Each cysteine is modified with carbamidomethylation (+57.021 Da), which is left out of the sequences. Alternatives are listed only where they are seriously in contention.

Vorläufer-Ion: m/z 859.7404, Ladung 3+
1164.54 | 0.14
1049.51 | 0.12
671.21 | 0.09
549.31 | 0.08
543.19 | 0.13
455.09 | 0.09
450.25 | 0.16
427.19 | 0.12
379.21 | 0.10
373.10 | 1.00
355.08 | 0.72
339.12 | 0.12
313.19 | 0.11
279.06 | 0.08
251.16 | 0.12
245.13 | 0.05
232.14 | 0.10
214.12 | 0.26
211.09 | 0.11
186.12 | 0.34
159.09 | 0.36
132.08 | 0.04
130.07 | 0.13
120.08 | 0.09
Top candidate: NVVNGQPFANWWDNGSNQVAFGR
Estimated confidence: 90%
Modified residues: none
Molecular formula: C115H161N35O34
Theoretical neutral mass: 2576.1945 Da
Share of listed intensity explained: 40%
Backbone bonds with an ion: 8 of 22
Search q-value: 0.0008
Precursor neutral mass: 2576.199 Da
Residues the ladder does not order: N1-V2, N4-W12, N14-Q18, G22-R23
Fragment matches:
1164.54 | 0.14 <y(11)>
1049.51 | 0.12 <y(10)>
671.21 | 0.09 <?>
549.31 | 0.08 <y(5)>
543.19 | 0.13 <?>
455.09 | 0.09 <?>
450.25 | 0.16 <y(4)>
427.19 | 0.12 <?>
379.21 | 0.10 <y(3)>
373.10 | 1.00 <?>
355.08 | 0.72 <?>
339.12 | 0.12 <?>
313.19 | 0.11 <b(3)>
279.06 | 0.08 <?>
251.16 | 0.12 <?>
245.13 | 0.05 <?>
232.14 | 0.10 <y(2)>
214.12 | 0.26 <b(2)>
211.09 | 0.11 <?>
186.12 | 0.34 <a(2)>
159.09 | 0.36 <W immonium>
132.08 | 0.04 <?>
130.07 | 0.13 <?>
120.08 | 0.09 <F immonium>

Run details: Organism of origin: Rattus norvegicus. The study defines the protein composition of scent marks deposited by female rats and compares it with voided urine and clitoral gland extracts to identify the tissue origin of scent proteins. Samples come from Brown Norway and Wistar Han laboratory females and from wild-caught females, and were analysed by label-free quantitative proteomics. The proteins had been digested by trypsin.